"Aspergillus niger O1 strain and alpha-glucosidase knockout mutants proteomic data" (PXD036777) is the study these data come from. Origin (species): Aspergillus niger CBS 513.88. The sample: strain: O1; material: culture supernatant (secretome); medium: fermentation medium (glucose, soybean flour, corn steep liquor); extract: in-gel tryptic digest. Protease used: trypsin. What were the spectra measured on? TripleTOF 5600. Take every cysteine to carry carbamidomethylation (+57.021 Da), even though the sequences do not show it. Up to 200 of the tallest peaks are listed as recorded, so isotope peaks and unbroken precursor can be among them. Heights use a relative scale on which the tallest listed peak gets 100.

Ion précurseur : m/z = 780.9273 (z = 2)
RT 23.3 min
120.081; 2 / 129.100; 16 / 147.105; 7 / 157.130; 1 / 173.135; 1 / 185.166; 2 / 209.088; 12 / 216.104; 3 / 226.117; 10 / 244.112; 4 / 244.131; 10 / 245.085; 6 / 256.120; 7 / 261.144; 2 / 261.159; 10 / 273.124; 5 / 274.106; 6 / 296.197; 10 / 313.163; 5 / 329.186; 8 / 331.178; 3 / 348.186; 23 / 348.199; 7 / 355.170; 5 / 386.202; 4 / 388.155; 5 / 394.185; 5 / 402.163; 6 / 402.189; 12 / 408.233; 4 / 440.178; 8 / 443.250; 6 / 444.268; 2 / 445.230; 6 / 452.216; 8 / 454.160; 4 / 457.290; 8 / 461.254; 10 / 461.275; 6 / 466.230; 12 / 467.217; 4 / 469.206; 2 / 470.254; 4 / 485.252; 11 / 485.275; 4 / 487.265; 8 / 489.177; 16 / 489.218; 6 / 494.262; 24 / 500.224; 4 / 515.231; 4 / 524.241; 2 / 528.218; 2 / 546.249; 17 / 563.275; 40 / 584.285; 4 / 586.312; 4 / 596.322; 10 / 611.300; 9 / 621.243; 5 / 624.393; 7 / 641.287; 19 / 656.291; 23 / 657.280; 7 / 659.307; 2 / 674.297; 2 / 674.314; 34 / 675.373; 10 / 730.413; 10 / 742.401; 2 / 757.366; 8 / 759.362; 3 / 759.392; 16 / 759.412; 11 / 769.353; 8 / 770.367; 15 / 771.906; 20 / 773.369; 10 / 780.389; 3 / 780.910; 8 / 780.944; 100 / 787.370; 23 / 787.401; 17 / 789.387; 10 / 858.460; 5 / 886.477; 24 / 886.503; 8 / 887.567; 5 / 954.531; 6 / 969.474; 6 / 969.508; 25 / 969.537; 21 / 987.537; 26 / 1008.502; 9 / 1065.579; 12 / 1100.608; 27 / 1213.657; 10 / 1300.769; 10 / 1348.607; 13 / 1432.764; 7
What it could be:
1. KGTDGSQIVTILSNK [0.99]
Modified residues: none
Monoisotopic mass: 1559.8519 Da
Backbone bonds with an ion: 10 of 14
Observed mass: 1559.840 Da
Order not fixed by the main ion series: G2-D4, G5-S6, N14-K15
Assigned peaks: 129.100: y1-18, 244.131: y2-17, 261.159: y2, 273.124: GSQ internal, 274.106: GTD internal, 329.186: SQI internal, 348.186: y3, 386.202: GSQI internal, 388.155: DGSQ internal, 402.189: b4, 443.250: y4-18, 444.268: y8(2+), 461.275: y4, 485.252: b10-18(2+), 494.262: b10(2+), 546.249: b6, 656.291: b7-18, 657.280: b7-17, 674.314: b7, 759.412: a8, 770.367: b8-17, 771.906: precursor-18(2+), 780.944: precursor(2+), 787.401: b8, 886.477: b9, 887.567: y8, 969.508: b10-18, 987.537: b10, 1100.608: b11, 1213.657: b12, 1300.769: b13, 1432.764: y14